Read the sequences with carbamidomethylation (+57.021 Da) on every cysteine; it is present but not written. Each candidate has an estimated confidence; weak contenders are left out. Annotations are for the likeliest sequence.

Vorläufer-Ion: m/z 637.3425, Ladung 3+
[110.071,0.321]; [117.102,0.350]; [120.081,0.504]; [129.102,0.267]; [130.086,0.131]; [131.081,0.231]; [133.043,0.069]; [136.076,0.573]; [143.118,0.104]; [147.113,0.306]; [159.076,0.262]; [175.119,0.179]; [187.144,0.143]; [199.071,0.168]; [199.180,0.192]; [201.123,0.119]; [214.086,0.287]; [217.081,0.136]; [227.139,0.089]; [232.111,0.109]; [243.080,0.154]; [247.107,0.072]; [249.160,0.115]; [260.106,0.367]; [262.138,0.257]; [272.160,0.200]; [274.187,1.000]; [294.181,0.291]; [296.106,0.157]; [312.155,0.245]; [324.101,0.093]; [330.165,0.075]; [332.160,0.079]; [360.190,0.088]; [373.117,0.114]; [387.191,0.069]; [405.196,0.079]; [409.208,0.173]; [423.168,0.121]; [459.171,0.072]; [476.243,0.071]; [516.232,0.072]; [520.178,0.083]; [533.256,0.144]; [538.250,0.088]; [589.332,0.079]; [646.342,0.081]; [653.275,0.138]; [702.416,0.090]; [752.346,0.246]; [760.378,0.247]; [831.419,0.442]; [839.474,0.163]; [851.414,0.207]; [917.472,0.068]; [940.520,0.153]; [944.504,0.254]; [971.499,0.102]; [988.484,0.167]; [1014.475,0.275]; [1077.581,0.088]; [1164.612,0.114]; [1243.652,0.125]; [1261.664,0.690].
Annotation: imm. H = 110.071, a_2 = 131.081, imm. Y = 136.076, b_2 = 159.076, y_1 = 175.119, b_3 = 272.160, y_2 = 274.187, y_4 = 476.243, y_5 = 589.332, y_6 = 702.416, y_7 = 839.474, y_8 = 940.520, y_9 = 1077.581, y_10 = 1164.612, y_11-H2O = 1243.652, y_11 = 1261.664
Leading candidate: SALYTIPSHTHLLSDVR - high, 99%
Modified residues: none
Calculated mass: 1909.0058 Da
Precursor error: -0.0 ppm
Share of listed intensity explained: 35%
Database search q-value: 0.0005
Measured neutral mass: 1909.006 Da

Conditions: The study covers Spodoptera frugiperda and Trichoplusia ni. Conditions of this sample: strain: Sf21; material: cells; extract: tryptic peptides, high pH reversed-phase prefractionated; method: MaxQuant Andromeda peak list, HCD FTMS. Cleavage enzyme: trypsin. Fragment m/z values are singly charged equivalents where a charge could be assigned, and as recorded otherwise.